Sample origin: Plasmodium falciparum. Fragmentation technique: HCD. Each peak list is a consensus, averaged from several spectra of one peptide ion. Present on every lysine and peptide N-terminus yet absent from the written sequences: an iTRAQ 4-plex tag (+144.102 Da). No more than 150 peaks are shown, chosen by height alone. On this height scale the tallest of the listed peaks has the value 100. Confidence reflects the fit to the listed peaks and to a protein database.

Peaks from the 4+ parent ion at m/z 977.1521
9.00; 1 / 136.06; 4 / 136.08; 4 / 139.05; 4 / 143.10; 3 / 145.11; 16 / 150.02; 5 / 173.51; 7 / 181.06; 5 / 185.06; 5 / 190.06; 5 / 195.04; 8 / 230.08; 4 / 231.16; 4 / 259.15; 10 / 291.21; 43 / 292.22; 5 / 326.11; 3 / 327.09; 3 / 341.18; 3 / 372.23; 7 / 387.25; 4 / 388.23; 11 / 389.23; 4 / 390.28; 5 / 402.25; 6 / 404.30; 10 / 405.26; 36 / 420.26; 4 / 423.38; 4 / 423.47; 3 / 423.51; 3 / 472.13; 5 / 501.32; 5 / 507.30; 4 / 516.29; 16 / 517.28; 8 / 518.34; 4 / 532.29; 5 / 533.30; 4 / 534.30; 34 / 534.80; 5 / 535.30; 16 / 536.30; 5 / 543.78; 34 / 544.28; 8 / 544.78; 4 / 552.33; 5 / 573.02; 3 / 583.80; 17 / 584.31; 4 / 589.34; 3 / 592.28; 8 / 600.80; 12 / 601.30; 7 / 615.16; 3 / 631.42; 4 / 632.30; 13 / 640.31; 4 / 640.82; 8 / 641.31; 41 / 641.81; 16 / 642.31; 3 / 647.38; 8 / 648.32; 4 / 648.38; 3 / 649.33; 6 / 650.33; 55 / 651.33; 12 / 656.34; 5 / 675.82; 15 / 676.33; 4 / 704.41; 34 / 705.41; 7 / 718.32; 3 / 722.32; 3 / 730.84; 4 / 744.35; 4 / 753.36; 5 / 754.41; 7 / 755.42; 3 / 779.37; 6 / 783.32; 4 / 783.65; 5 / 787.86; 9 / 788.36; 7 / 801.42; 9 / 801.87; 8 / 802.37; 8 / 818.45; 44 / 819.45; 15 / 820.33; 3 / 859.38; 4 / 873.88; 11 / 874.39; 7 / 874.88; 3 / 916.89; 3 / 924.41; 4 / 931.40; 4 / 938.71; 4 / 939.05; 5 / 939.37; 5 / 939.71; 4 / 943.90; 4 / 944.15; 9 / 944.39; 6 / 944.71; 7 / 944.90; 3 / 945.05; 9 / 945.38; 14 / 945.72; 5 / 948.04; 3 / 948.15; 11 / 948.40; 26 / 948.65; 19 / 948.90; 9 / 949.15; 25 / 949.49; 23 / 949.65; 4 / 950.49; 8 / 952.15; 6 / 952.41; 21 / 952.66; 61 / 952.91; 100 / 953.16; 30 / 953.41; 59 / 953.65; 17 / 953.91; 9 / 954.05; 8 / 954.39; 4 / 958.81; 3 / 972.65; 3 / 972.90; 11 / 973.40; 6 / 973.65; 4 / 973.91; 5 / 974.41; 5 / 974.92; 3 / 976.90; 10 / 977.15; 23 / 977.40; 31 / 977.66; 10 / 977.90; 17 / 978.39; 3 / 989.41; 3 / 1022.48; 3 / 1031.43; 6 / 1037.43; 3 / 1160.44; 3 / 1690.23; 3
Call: NIYDEKDDS[Phospho]HDDNDDGDNMENHMNGIENK (very strong, 99%)
Modifications: phosphorylation on S9 | Calculated mass: 3904.5791 Da | Bond coverage: 18 of 28
What each peak is: 291.21 is y1 | 405.26 is y2 | 534.30 is y3 | 647.38 is y4 | 704.41 is y5 | 818.45 is y6 | 543.78 is y8 2+ | 600.80 is y9 2+ | 730.84 is y11 2+ | 787.86 is y12 2+ | 873.88 is y14 2+ | 931.40 is y15 2+ | 259.15 is b1 | 372.23 is b2 | 650.33 is b4 | 779.37 is b5 | 583.80 is b7 2+ | 641.31 is b8 2+ | 387.25 is y2-H2O | 388.23 is y2-NH3 | 516.29 is y3-H2O | 801.42 is y6-NH3 | 592.28 is y9-NH3 2+ | 675.82 is b9-H3PO4 2+ | 744.35 is b10-H3PO4 2+ | 801.87 is b11-H3PO4 2+ | 859.38 is b12-H3PO4 2+ | 1031.43 is b15-H3PO4 2+ | 231.16 is a1 | 507.30 is a3 | 952.66 is prec-H3PO4 4+ | 972.65 is prec-H2O 4+ | 977.15 is prec 4+ | 230.08 is int DN | 402.25 is int EK | 517.28 is int DEK | 632.30 is int DEKD | 136.08 is imm. Y | 145.11 is intact tag | 292.22 is y1 iso1 | 389.23 is y2-NH3 iso1 | 535.30 is y3 iso1 | 536.30 is y3 iso2 | 544.28 is y8 2+ iso1 | 544.78 is y8 2+ iso2 | 584.31 is b7 2+ iso1 | 601.30 is y9 2+ iso1 | 641.81 is b8 2+ iso1 | 642.31 is b8 2+ iso2 | 648.38 is y4 iso1 | 651.33 is b4 iso1 | 676.33 is b9-H3PO4 2+ iso1 | 705.41 is y5 iso1 | 788.36 is y12 2+ iso1 | 802.37 is b11-H3PO4 2+ iso1 | 819.45 is y6 iso1 | 874.39 is y14 2+ iso1 | 874.88 is y14 2+ iso2 | 952.91 is prec-H3PO4 4+ iso1 | 953.16 is prec-H3PO4 4+ iso2 | 953.41 is prec-H3PO4 4+ iso3 | 972.90 is prec-H2O 4+ iso1 | 977.40 is prec 4+ iso1 | 977.66 is prec 4+ iso2 | 977.90 is prec 4+ iso3